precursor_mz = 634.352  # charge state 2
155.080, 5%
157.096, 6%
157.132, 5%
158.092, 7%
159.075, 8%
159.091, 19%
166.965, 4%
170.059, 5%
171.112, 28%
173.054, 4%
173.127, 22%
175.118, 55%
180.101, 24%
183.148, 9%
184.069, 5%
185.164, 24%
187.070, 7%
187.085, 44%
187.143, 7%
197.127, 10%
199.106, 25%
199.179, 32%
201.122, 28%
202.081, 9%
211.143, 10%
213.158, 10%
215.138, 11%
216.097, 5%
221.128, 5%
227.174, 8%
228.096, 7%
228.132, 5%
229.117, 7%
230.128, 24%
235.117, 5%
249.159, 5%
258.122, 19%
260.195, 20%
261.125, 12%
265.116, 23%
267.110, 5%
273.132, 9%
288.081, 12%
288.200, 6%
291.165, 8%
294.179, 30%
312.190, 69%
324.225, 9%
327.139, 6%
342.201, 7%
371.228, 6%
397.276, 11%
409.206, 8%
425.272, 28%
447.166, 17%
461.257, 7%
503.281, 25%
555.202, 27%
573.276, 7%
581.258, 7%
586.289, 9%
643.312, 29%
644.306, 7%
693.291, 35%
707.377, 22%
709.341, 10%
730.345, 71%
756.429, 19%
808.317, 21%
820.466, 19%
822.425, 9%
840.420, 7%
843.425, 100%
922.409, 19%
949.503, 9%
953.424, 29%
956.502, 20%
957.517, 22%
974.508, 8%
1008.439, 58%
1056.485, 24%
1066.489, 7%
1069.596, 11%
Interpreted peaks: 175.118 y1 +R | 586.289 y5 | 643.312 y6 +G | 730.345 y7 +S | 843.425 y8 +I | 956.502 y9 +I | 1069.596 y10 +L | 199.106 b2 +TP | 312.190 b3 +L | 425.272 b4 +I | 158.092 y1-NH3 | 294.179 b3-H2O | 171.112 a2 | 397.276 a4 | 324.225 int. PLI | 371.228 int. IISG
Possible sequences:
* TPLIISGPAQDR, 99%
Elemental formula: C55H94N16O18
Cleavages seen: 7 of 11
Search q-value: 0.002
Precursor neutral mass: 1266.689 Da

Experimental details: Digestion protease: trypsin. Note that the instrument was Q Exactive.